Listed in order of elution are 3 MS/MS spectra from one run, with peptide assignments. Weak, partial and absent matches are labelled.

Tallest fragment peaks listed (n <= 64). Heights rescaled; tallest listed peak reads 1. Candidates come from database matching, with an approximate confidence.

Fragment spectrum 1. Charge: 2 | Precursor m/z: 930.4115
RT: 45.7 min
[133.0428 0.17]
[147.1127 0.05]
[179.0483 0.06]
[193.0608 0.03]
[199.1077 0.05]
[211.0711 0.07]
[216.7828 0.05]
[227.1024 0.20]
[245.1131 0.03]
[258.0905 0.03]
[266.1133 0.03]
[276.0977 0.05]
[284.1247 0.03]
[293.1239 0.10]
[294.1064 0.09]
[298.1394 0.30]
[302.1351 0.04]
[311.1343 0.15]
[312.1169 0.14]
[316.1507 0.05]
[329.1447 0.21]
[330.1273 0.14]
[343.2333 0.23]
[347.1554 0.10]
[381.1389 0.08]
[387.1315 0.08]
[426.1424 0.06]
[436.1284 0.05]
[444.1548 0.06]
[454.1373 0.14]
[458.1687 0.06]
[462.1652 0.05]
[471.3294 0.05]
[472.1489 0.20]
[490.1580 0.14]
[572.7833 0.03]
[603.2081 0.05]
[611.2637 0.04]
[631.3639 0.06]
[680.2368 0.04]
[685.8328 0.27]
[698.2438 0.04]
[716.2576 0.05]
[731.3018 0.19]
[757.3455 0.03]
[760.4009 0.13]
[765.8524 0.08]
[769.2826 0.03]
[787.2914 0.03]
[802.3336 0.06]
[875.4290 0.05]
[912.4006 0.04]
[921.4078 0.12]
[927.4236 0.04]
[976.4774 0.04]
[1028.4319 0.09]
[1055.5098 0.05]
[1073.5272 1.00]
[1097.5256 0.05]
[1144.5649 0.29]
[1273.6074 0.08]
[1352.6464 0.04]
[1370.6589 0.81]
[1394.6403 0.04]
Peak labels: 133.04 [imm. C(cam)]; 147.11 [y1]; 199.11 [int. PT]; 211.07 [b2-H2O]; 227.10 [int. PE]; 258.09 [int. C[Carbamidomethyl]P]; 298.14 [int. PEA]; 302.14 [a3]; 312.12 [b3-H2O]; 330.13 [b3]; 343.23 [y3]; 387.13 [int. C[Carbamidomethyl]PE]; 458.17 [int. C[Carbamidomethyl]PEA]; 462.17 [a4]; 471.33 [y4]; 472.15 [b4-H2O]; 490.16 [b4]; 572.78 [y10++]; 603.21 [int. PTDEC[Carbamidomethyl]]; 611.26 [int. PEAPTD]; 631.36 [y5]; 685.83 [y12++]; 698.24 [b6-H2O]; 716.26 [b6]; 731.30 [int. PTDEC[Carbamidomethyl]K]; 760.40 [y6]; 765.85 [y13++]; 769.28 [b7-H2O]; 787.29 [b7]; 875.43 [y7]; 921.41 [precursor-H2O++]; 976.48 [y8]; 1055.51 [y9-H2O]; 1073.53 [y9]; 1144.56 [y10]; 1273.61 [y11]; 1352.65 [y12-H2O]; 1370.66 [y12]
ID: [Acetyl]-EGTC[Carbamidomethyl]PEAPTDEC[Carbamidomethyl]KPVK [0.85]
Mods: acetylation on the N-terminus, carbamidomethylation on C4 and carbamidomethylation on C12
Elemental formula: C76H122N20O30S2
Cleavages seen: 12 of 15
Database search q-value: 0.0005
From protein: Serotransferrin (TF, P02787)
Protein positions: 347-362
Measured neutral mass: 1858.808 Da
Stretches of unproven order: E1-T3, P14-V15

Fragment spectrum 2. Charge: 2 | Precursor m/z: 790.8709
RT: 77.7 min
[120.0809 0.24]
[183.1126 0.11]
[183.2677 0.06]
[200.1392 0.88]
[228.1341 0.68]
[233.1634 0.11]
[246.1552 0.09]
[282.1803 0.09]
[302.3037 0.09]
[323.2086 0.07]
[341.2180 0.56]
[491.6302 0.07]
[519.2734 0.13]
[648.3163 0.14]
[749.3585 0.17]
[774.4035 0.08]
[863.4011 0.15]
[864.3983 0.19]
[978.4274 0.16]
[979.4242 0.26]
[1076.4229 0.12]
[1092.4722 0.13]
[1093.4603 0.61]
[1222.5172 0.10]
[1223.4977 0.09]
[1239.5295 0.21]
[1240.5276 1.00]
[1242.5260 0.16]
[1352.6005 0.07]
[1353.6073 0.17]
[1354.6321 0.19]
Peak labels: 120.08 [imm. F]; 200.14 [a2]; 228.13 [b2]; 246.16 [y2]; 323.21 [b3-H2O]; 341.22 [b3]; 519.27 [y4]; 648.32 [y5]; 749.36 [y6]; 864.40 [y7]; 979.42 [y8]; 1076.42 [y9-NH3]; 1093.46 [y9]; 1222.52 [b10]; 1223.50 [y10-NH3]; 1240.53 [y10]; 1353.61 [y11]
ID: NLLFNDN[Deamidated]TEC[Carbamidomethyl]LAR [0.65]; else NLLFN[Deamidated]DNTEC[Carbamidomethyl]LAR [0.30]
Positional isomers that this scan does not fully resolve.
From protein: Lactotransferrin (LTF, P02788)
Protein positions: 659-671
Measured neutral mass: 1579.727 Da

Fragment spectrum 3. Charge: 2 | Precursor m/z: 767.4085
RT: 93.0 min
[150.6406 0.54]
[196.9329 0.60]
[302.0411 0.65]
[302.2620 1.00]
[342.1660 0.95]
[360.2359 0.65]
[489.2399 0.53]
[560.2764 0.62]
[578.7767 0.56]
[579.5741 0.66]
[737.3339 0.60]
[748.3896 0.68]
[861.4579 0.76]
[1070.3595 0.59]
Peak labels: 342.17 [b3]; 360.24 [y3]; 489.24 [b4]; 560.28 [b5]; 748.39 [y6]; 861.46 [y7]
ID: [Acetyl]-LADFALLC[Carbamidomethyl]LDGKR [0.90]
Mods: acetylation on the N-terminus and carbamidomethylation on C8
Elemental formula: C68H112N18O20S
Cleavages seen: 6 of 12
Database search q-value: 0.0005
From protein: Lactotransferrin (LTF, P02788)
Protein positions: 587-599
Measured neutral mass: 1532.802 Da
Stretches of unproven order: L1-D3, C8-D10, G11-R13

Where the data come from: This one is from Homo sapiens. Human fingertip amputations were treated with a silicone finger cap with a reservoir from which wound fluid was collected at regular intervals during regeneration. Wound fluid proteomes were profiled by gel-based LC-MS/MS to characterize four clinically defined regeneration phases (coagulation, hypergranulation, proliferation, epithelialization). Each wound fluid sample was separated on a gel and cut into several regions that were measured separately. The sample: material: wound fluid; clinical group: fingertip amputation wound; treatment: silicone finger cap. The peptides come from proteins digested with trypsin. Acquisition was done on Q Exactive HF.